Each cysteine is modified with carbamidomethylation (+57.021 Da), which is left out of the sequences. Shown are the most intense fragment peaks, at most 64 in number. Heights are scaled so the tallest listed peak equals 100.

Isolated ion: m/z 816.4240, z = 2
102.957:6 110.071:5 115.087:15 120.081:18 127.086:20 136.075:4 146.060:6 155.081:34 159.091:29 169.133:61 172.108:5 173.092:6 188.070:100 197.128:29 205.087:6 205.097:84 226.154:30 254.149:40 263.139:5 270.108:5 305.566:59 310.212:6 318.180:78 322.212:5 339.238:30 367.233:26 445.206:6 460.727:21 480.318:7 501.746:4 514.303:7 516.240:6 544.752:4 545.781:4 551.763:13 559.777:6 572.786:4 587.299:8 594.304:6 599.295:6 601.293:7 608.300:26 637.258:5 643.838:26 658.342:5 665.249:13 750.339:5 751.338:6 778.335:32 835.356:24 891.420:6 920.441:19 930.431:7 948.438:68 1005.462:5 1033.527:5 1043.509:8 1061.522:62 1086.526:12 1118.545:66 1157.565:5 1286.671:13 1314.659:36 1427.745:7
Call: GPDEEHLGILGPVIW 99%
Modifications: none
Calculated mass: 1630.8355 Da
Error: -1.3 ppm
Share of listed intensity explained: 65%
Backbone bonds with an ion: 11 of 14
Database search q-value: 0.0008
Protein: Ceruloplasmin (Cp, Q61147)
Residues: 439-453
Protein's organism: Mus musculus
Precursor neutral mass: 1630.833 Da
Peptide ends: one end was not made by the enzyme
Order taken from the database: G1-P2, E4-H6
Peak labels: 205.097 y1 | 318.180 y2 | 948.438 b9 | 1118.545 b11 | 1061.522 b10 | 169.133 int(PV-CO) | 254.149 int(GPV) | 1314.659 b13 | 155.081 b2 | 778.335 b7 | 159.091 immonium W | 197.128 int(PV) | 608.300 b12++ | 367.233 int(LGPV) | 835.356 b8 | 127.086 a2 | 920.441 a9 | 1286.671 a13 | 665.249 b6 | 1043.509 b10-H2O | 930.431 b9-H2O | 1427.745 b14 | 514.303 y4 | 310.212 int(PVI) | 599.295 b12-H2O++ | 559.777 b11++ | 1033.527 a10 | 270.108 b3 | 637.258 a6 | 110.071 immonium H | 750.339 a7

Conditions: The sample was obtained from Mus musculus. Recorded for this sample: treatment: pulsed SILAC heavy lysine diet. The protease used was trypsin. Dissociation method: HCD.